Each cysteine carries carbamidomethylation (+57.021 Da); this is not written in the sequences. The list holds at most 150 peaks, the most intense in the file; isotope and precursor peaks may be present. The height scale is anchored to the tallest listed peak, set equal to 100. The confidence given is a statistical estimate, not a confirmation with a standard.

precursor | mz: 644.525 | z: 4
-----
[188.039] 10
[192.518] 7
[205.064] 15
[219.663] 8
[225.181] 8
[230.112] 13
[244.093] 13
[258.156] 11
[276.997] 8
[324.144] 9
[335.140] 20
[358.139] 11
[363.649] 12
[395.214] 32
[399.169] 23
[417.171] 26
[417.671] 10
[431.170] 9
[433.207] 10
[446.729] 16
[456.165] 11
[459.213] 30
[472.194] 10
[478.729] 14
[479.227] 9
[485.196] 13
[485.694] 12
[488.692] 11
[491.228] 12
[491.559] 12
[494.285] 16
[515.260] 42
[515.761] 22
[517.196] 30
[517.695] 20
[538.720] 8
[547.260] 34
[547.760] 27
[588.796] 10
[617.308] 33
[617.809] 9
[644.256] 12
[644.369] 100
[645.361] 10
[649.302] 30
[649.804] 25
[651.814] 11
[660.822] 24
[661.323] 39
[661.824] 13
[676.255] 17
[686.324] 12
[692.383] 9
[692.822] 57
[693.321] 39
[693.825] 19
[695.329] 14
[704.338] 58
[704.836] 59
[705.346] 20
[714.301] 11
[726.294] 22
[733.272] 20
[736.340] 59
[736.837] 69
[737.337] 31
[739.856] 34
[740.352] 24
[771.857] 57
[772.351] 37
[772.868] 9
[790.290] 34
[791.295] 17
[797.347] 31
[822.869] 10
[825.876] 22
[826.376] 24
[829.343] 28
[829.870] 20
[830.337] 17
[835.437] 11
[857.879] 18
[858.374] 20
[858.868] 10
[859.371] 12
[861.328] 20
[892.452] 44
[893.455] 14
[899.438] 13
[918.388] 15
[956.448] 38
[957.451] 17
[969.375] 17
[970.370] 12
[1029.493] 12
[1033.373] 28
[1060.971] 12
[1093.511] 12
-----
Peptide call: GM[Oxidation]GGHGYGGAGDASSGFHGGHFVHM[Oxidation]R
Probability correct: 0.99
PTMs: oxidation on M2 and oxidation on M25 | Formula: C108H151N37O34S2 | Explained intensity: 70% | Cleavages seen: 14 of 25 | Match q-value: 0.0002 | Protein's organism: Homo sapiens | Stretches of unproven order: G1-M2, G3-H5, G6-Y7, G11-D12, G16-F17, G20-V23, H24-R26
Identified fragments:
mz,ion
736.837,y13++ 13C
736.340,y13++
704.836,y13-CH4SO++ 13C
704.338,y13-CH4SO++
692.822,y12++
771.857,y14++
892.452,y8-CH4SO
515.260,y9-CH4SO++
693.321,y12++ 13C
956.448,y8
790.290,b9
739.856,y14-CH4SO++
547.260,y9++
617.308,y11-CH4SO++
395.214,y3-CH4SO
737.337,y13++ 13C2
517.196,b12++
459.213,y3
649.302,y11++
1033.373,b12
547.760,y9++ 13C
649.804,y11++ 13C
740.352,y14-CH4SO++ 13C
660.822,y12-CH4SO++
826.376,y16-CH4SO++ 13C
515.761,y9-CH4SO++ 13C
726.294,b9-CH4SO
825.876,y16-CH4SO++
517.695,b12++ 13C
858.374,y16++ 13C
733.272,b8
861.328,b10
693.825,y12++ 13C2
857.879,y16++
791.295,b9 13C
676.255,b7
957.451,y8 13C
969.375,b12-CH4SO
446.729,y8-CH4SO++
494.285,y4-CH4SO
205.064,b2
893.455,y8-CH4SO 13C
478.729,y8++
244.093,AGD internal
230.112,y3++
899.438,y7
491.228,y13+++
491.559,y13+++ 13C
859.371,y16++ 13C3
970.370,b12-CH4SO 13C
1093.511,y9
456.165,b5
258.156,y2-CH4SO
835.437,y7-CH4SO
358.139,b8-H2O++
858.868,y16++ 13C2
433.207,y11+++
617.809,y11-CH4SO++ 13C
431.170,b10++
479.227,y8++ 13C

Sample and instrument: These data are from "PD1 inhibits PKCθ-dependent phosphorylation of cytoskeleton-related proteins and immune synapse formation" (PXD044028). Species of origin: Homo sapiens. The digestion used trypsin.